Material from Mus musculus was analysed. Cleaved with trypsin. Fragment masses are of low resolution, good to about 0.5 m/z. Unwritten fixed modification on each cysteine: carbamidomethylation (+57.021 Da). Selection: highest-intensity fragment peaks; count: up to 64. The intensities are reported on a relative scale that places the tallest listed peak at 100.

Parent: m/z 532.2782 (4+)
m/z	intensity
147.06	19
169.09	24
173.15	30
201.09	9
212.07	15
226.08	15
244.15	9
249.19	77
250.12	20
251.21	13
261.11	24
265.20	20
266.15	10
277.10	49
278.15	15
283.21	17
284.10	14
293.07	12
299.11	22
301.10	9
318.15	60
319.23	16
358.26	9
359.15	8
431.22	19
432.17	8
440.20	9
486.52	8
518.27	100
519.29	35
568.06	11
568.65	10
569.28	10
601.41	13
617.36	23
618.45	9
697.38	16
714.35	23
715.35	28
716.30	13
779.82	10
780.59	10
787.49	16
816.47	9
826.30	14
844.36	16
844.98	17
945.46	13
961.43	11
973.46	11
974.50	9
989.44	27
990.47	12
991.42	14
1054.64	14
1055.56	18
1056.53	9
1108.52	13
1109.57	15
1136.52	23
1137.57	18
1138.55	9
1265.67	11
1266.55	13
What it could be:
#1 LYYEESLRPNFPVSIGNK - high, 99%
Intensity explained: 47%; Bond coverage: 11 of 17; Measured neutral mass: 2125.084 Da
Fragment ions: y1 (147.06), a2 (249.19), y2 (261.11), b2 (277.10), y3-NH3 (301.10), y3 (318.15), y4 (431.22), b3 (440.20), y5 (518.27), y5 iso1 (519.29), y6 (617.36), y6 iso1 (618.45), y7-NH3 (697.38), y7 (714.35), y13^2 (715.35), y15^2 or y8-NH3 (844.36), y10-NH3 (1055.56), y10-NH3 iso1 (1056.53), b10 (1265.67)